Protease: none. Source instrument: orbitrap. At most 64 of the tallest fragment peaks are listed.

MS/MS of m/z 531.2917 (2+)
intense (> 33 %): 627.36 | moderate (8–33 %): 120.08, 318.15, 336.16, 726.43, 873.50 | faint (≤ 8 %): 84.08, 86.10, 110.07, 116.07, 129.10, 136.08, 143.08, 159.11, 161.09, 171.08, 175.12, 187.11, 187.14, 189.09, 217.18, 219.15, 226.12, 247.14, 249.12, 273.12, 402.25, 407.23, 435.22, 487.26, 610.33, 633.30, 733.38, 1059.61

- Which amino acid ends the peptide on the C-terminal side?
  Residue: arginine (R).

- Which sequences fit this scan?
  1. STFVPQINR 0.99

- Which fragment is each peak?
  immonium L/I 86.10 | immonium F 120.08 | a2 161.09 | b2-H2O 171.08 | y1 175.12 | b2 189.09 | internal-FV-CO 219.15 | internal-PQ 226.12 | internal-FV 247.14 | internal-TF 249.12 | b3-H2O 318.15 | b3 336.16 | y3 402.25 | a4 407.23 | b4 435.22 | y5-NH3 610.33 | y5 627.36 | y6 726.43 | y7 873.50

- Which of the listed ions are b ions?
  b2, b3 and b4.